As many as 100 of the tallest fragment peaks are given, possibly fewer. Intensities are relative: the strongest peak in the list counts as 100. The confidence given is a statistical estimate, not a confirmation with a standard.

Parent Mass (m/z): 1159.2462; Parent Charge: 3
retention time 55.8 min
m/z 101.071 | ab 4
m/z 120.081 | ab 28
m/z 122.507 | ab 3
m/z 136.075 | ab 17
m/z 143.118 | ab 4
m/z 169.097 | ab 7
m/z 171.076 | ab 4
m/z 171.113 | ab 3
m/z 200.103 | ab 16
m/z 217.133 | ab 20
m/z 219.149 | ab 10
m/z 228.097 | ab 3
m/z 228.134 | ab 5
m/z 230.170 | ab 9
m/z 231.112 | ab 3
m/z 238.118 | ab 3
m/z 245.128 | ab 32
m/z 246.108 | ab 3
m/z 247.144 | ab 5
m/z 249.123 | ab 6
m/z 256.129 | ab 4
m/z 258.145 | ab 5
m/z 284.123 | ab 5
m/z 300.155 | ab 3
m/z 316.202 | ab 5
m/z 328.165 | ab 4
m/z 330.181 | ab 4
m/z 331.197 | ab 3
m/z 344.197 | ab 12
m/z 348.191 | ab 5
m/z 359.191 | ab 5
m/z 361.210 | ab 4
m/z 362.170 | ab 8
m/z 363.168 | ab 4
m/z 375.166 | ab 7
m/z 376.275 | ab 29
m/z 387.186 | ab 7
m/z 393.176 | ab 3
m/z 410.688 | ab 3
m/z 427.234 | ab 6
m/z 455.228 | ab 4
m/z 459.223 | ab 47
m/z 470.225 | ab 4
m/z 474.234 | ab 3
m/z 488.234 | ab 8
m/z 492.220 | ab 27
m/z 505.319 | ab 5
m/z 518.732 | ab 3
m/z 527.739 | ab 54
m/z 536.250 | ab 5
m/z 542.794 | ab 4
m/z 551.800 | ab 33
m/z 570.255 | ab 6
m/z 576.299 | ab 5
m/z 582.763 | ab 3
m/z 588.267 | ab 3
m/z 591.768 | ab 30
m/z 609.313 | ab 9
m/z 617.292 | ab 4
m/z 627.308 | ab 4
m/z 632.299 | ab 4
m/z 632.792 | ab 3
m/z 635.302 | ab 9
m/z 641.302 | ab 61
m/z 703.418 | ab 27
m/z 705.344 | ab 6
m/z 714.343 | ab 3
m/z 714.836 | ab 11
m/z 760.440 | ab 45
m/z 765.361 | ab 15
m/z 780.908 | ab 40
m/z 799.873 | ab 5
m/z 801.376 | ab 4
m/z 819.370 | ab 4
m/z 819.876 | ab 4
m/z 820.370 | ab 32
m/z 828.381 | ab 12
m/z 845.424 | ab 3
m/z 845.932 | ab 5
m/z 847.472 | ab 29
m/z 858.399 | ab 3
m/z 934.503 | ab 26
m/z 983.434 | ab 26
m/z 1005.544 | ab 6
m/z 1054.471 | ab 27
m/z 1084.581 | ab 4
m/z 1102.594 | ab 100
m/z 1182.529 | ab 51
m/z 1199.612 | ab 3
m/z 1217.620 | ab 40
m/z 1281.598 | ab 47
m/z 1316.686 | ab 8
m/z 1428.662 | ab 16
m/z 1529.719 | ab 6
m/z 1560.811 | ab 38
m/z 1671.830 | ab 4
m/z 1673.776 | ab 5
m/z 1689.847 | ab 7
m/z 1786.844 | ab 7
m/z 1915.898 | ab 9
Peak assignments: y1 +K[TMT6plex] 376.275 | y2 +E 505.319 | y4 +PT 703.418 | y5 +G 760.440 | y6 +S 847.472 | y7 +S 934.503 | y8 +A 1005.544 | y9 +P 1102.594 | y9++ 551.800 | y10 +D 1217.620 | y10++ 609.313 | y11 +V 1316.686 | y13 +PF 1560.811 | y13++ 780.908 | y14 +E 1689.847 | y14++ 845.424 | b1 +[TMT6plex]-M 361.210 | b3 +SQ 576.299 | b4 +E 705.344 | b5 +D 820.370 | b6 +Y 983.434 | b7 +A 1054.471 | b8 +Q 1182.529 | b9 +V 1281.598 | b10 +F 1428.662 | b11 +T 1529.719 | b13 +SG 1673.776 | b14 +I 1786.844 | b15 +E 1915.898 | y9-H2O 1084.581 | y9-H2O++ 542.794 | y10-H2O 1199.612 | y14-H2O 1671.830 | int GI-CO 143.118 | int PA 169.097 | int GI 171.113 | int AQ 200.103 | int PF-CO 217.133 | int VF-CO 219.149 | int TSG-H2O 228.097 | int QV 228.134 | int FT-H2O 231.112 | int PAS-H2O 238.118 | int PF 245.128 | int TSG 246.108 | int VF 247.144 | int FT 249.123 | int PAS 256.129 | int SGI 258.145 | int DPA 284.123 | int GIE 300.155 | int VFT-H2O 330.181 | int PFV 344.197 | int VFT 348.191 | int TSGI 359.191 | int FVD 362.170 | int YAQ 363.168 | int SGIE 387.186 | int FTSG 393.176 | int PFVD 459.223 | int PFVDPA 627.308 | Imm-Q 101.071 | Imm-F 120.081 | Imm-Y 136.075 | cleaved tag 230.170 | y14++ iso1 845.932
First choice: [TMT6plex]-MSQEDYAQVFTSGIEPFVDPASSGPTEK[TMT6plex] 90%
Chemical formula: C148[13C]8H237N33[15N]2O52S
Calculated monoisotopic mass: 3474.6907 Da
Share of listed intensity explained: 75%
Backbone bonds with an ion: 23 of 27
Residues the ladder does not order: S2-Q3, S12-G13, P16-F17, P25-T26

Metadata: The sample derives from Oceanidesulfovibrio marinus. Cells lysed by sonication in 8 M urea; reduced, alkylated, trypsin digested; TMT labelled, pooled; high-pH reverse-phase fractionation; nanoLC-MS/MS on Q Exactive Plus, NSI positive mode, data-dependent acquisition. Proteolytic enzyme: trypsin. Measured on Q Exactive Plus (HCD).